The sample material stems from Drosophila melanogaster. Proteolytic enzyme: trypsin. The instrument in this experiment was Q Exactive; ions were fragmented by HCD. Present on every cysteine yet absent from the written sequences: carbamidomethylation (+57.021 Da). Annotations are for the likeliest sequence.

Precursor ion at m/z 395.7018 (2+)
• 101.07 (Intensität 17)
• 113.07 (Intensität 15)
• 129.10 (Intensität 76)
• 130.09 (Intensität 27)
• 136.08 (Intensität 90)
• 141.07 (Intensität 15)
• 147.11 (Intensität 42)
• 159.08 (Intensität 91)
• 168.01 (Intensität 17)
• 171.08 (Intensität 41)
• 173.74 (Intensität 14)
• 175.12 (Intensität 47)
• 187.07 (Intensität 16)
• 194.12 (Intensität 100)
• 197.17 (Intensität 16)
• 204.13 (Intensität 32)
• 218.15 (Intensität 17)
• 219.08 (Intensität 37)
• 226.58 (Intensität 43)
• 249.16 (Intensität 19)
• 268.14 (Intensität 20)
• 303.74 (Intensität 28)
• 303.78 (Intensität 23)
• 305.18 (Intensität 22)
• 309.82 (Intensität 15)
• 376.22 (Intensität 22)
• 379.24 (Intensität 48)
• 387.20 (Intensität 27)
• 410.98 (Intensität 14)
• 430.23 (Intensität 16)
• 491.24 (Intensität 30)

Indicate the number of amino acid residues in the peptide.
8 residues in total.

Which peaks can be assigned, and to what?
159.08 (a2), 129.10 (y1-H2O), 147.11 (y1), 491.24 (y5), 130.09 (y1-NH3), 305.18 (y3), 376.22 (y4), 218.15 (y2), 187.07 (b2)

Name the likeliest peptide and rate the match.
- DAIDASAK [99%]

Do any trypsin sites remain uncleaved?
Missed cleavages: none.

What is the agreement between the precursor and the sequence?
Theoretical m/z = 395.7007, thus error = +2.8 ppm.

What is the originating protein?
RE12410p (Dmel\CG10911, Q7JW48), residues 94 to 101.